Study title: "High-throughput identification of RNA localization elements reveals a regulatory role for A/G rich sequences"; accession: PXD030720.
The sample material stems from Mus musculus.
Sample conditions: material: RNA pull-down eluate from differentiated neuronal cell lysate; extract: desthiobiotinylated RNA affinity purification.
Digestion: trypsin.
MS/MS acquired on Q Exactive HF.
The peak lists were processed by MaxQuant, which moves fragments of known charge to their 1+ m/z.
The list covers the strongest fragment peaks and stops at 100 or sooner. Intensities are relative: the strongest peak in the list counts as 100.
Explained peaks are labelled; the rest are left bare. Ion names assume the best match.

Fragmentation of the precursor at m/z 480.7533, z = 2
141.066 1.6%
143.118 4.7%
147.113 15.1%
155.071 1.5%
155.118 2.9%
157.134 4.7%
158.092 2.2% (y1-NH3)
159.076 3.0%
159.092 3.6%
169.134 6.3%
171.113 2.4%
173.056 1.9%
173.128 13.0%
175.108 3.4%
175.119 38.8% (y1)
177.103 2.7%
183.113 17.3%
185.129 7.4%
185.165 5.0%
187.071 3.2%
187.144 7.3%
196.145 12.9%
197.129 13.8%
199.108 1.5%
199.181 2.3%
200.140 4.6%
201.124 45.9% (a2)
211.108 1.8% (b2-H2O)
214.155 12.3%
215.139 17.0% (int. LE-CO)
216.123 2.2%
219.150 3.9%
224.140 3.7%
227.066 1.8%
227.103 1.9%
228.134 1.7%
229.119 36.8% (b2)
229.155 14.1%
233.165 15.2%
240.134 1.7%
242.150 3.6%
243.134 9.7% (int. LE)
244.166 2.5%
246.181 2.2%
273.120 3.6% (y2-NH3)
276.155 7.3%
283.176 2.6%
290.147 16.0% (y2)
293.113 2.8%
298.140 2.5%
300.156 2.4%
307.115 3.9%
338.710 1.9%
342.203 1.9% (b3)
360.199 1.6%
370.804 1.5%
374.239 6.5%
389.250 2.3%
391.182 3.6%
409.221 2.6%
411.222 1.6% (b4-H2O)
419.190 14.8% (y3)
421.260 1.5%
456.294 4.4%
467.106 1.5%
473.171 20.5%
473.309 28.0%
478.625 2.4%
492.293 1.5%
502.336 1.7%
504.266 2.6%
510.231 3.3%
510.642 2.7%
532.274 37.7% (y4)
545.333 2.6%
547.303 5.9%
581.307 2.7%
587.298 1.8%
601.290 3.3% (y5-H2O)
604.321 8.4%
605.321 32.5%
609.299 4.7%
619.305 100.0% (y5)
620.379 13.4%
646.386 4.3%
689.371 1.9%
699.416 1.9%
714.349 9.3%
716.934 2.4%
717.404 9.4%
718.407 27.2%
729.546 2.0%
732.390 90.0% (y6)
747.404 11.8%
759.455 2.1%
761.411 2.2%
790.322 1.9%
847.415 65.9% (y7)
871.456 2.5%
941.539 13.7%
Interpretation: LDLSLEDR - 0.99
PTMs: none
Calculated mass: 959.4924 Da
Mass error: -0.3 ppm
Bond coverage: 7 of 7
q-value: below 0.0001
Organism: Mus musculus
Observed mass: 959.492 Da